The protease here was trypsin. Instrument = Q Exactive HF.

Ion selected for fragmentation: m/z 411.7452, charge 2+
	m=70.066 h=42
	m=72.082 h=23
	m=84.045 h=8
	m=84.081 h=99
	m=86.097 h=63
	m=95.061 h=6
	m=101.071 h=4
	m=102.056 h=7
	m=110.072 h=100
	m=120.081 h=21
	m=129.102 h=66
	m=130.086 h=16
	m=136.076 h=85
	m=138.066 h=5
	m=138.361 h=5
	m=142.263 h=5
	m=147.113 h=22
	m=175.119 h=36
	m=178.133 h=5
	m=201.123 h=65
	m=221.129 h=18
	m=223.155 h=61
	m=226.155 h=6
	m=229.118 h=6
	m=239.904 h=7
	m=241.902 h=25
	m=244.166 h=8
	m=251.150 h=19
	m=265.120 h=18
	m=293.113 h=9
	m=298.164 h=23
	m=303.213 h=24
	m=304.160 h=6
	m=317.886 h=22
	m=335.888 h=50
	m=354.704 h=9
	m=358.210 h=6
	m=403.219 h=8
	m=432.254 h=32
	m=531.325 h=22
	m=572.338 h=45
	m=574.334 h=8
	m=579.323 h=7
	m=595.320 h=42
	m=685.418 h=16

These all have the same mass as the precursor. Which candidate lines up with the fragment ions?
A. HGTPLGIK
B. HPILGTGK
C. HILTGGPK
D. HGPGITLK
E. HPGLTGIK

C, sequence HILTGGPK. Count of matched b and y ions: 2 for A, 2 for B, 7 for C, 2 for D and 2 for E.

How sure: probable
What each peak is: 70.066 is imm. P, 84.081 is imm. K-NH3, 86.097 is imm. L/I, 110.072 is imm. H, 129.102 is y1-H2O, 130.086 is y1-NH3, 147.113 is y1, 221.129 is y5-H2O^2+, 223.155 is a2, 226.155 is y2-H2O, 244.166 is y2, 251.150 is b2, 358.210 is y4, 572.338 is y6, 579.323 is b6, 685.418 is y7